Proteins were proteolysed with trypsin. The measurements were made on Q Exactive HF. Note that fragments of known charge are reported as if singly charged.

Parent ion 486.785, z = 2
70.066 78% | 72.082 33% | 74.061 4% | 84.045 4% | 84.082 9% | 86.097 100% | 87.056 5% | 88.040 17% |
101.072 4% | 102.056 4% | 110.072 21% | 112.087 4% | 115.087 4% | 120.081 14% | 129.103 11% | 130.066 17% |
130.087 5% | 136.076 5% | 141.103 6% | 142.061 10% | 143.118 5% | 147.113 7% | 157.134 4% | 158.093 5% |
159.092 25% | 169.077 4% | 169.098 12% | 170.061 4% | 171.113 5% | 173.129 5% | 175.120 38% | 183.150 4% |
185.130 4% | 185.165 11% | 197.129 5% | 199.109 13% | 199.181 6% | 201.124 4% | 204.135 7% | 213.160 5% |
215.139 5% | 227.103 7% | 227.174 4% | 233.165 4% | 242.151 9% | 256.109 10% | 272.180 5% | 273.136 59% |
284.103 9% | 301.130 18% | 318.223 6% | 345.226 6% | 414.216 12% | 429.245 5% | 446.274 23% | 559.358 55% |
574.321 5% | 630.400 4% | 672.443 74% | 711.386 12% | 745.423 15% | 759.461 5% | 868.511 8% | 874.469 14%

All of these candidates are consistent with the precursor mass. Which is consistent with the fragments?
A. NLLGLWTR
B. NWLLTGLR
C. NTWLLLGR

Answer: B

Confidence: confident
Assignments:
175.12 → y1
345.23 → y3
446.27 → y4
559.36 → y5
672.44 → y6
301.13 → b2
414.22 → b3
158.09 → y1-NH3
429.25 → y4-NH3
284.10 → b2-NH3
87.06 → a1
273.14 → a2
143.12 → internal-GL-CO
171.11 → internal-GL
197.13 → internal-LT-H2O
199.18 → internal-LL-CO
215.14 → internal-LT
227.17 → internal-LL
74.06 → Imm-T
86.10 → Imm-L/I
112.09 → Imm-R-NH3
159.09 → Imm-W